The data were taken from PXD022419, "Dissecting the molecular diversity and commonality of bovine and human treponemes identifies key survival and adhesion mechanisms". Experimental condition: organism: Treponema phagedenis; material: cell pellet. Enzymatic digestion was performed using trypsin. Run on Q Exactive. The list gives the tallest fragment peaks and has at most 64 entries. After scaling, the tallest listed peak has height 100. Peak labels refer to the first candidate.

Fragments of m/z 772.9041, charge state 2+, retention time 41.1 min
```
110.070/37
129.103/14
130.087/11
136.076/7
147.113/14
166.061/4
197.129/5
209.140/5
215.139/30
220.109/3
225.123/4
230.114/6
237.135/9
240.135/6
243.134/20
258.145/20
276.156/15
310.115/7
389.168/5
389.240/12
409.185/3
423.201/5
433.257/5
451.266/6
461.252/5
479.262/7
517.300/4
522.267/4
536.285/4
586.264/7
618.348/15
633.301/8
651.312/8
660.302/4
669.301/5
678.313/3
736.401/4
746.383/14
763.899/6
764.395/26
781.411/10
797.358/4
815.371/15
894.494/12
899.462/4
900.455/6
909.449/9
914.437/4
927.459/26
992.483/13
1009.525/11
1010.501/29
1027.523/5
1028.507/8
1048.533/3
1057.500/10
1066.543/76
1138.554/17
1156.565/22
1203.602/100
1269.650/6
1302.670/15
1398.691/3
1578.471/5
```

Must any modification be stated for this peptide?
Modifications to report: none.

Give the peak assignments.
{"y1": 147.113, "y2": 276.156, "y3": 389.240, "y4": 517.300, "y5": 618.348, "y6": 781.411, "y7": 894.494, "y8": 1009.525, "y9": 1066.543, "y10": 1203.602, "y11": 1302.670, "b2": 243.134, "b4": 479.262, "b5": 536.285, "b6": 651.312, "b7": 764.395, "b8": 927.459, "b9": 1028.507, "b10": 1156.565, "b11": 1269.650, "b12": 1398.691, "y1-H2O": 129.103, "y1-NH3": 130.087, "y2-H2O": 258.145, "y9-H2O": 1048.533, "b2-H2O": 225.123, "b4-H2O": 461.252, "b6-H2O": 633.301, "b7-H2O": 746.383, "b8-H2O": 909.449, "b9-H2O": 1010.501, "b10-H2O": 1138.554, "a2": 215.139, "a4": 451.266, "a7": 736.401, "a8": 899.462, "precursor-H2O++": 763.899, "int(VH-CO)": 209.140, "int(TQ)": 230.114, "int(VH)": 237.135, "int(HGD)": 310.115, "int(VHGD)": 409.185, "int(HGDL)": 423.201, "H immonium": 110.070, "Y immonium": 136.076}

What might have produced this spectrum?
EIVHGDLYTQIEK
Est. probability: 99%

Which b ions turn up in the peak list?
b2, b4, b5, b6, b7, b8, b9, b10, b11 and b12.